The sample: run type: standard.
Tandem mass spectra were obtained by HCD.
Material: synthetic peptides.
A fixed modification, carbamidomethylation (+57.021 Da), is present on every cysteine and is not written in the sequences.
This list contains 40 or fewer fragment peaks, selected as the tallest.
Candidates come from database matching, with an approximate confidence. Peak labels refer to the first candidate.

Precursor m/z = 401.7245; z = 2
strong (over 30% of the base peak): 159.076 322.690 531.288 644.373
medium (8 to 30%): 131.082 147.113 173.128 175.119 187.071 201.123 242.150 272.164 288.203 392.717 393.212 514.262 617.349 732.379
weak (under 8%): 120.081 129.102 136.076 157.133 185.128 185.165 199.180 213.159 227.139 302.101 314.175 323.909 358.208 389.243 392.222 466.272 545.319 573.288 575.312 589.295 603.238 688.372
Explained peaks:
131.082,a2
157.133,internal AI-28
159.076,b2
175.119,y1
185.128,internal AI
242.150,internal IQ
288.203,y2
314.175,y5-17^2
322.690,y5^2
358.208,y6^2
392.717,prec-18^2
393.212,prec-17^2
514.262,y4-17
531.288,y4
644.373,y5
Possible peptides:
- SAIQDIR: very likely, 95%
Calculated monoisotopic mass: 801.4345 Da; Matched intensity: 66%; Backbone bonds with an ion: 5 of 6; Neutral mass: 801.434 Da; Order not fixed by the main ion series: Q4-D5